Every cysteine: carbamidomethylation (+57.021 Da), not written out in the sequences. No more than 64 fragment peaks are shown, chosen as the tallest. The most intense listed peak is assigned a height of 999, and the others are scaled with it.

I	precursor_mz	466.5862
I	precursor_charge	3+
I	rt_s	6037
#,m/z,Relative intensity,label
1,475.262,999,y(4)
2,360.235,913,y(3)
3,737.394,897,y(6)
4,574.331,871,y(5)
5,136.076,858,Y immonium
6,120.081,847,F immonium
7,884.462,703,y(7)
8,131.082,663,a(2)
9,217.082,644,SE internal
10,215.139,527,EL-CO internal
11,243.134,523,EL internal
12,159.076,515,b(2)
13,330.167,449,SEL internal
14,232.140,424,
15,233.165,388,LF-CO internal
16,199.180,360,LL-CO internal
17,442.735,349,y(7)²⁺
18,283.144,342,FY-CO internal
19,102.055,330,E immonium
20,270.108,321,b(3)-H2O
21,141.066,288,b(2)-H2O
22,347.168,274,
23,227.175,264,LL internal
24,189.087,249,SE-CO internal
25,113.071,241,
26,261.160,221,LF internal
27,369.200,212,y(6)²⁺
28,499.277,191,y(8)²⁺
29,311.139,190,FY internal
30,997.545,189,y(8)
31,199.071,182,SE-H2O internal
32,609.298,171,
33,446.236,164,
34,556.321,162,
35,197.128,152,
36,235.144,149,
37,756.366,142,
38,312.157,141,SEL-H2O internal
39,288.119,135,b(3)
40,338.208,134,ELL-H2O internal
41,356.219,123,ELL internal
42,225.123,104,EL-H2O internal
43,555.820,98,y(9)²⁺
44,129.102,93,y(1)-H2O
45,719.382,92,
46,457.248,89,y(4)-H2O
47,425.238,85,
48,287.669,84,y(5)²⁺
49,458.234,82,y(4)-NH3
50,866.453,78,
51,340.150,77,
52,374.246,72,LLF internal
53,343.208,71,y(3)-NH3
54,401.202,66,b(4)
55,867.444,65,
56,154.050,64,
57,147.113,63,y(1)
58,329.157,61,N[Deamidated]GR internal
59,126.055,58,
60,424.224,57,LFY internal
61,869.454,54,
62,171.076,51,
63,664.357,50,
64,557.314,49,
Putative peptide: ASELLFYVN[Deamidated]GRK
ID confidence: almost certain, 99%
Not ruled out: none
PTMs: deamidation on N9 | Molecular formula: C64H100N16O19 | Calculated monoisotopic mass: 1396.7351 Da | Protein match: Aldehyde oxidase (AOX1, Q06278) | Residues: 4-15 | Species: Homo sapiens | Measured neutral mass: 1396.737 Da | Residues whose order the peaks leave open: A1-S2, G10-R11

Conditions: The sample was obtained from Homo sapiens. The proteins were cleaved with trypsin. These are HCD spectra.